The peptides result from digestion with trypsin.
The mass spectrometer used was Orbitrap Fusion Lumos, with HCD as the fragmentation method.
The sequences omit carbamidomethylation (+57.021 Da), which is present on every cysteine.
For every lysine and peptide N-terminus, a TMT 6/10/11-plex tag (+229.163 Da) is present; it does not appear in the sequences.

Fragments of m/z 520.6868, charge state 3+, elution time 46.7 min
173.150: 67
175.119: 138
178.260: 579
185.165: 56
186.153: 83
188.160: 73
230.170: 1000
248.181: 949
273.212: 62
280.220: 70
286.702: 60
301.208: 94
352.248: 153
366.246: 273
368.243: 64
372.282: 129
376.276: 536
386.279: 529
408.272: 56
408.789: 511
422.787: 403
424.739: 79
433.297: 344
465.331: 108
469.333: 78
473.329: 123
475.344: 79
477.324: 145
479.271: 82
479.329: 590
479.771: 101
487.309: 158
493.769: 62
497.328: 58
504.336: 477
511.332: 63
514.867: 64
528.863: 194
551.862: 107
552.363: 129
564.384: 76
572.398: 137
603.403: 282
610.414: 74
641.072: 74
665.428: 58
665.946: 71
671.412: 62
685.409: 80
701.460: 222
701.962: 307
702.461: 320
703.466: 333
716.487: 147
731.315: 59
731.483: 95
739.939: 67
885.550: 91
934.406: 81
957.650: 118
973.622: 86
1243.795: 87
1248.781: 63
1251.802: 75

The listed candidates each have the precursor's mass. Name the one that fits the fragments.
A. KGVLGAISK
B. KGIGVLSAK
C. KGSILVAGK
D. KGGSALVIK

Best fit: C
b and y ion matches: 3 for A, 3 for B, 13 for C and 4 for D.

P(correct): 99%
Matched peaks:
230.17	cleaved tag
479.33	b5^2
376.28	y1
504.34	y3
422.79	b4^2
433.30	y2
603.40	y4
366.25	b3^2
528.86	b6^2
716.49	y5
957.65	b5
731.48	b3
973.62	y8
564.38	b7^2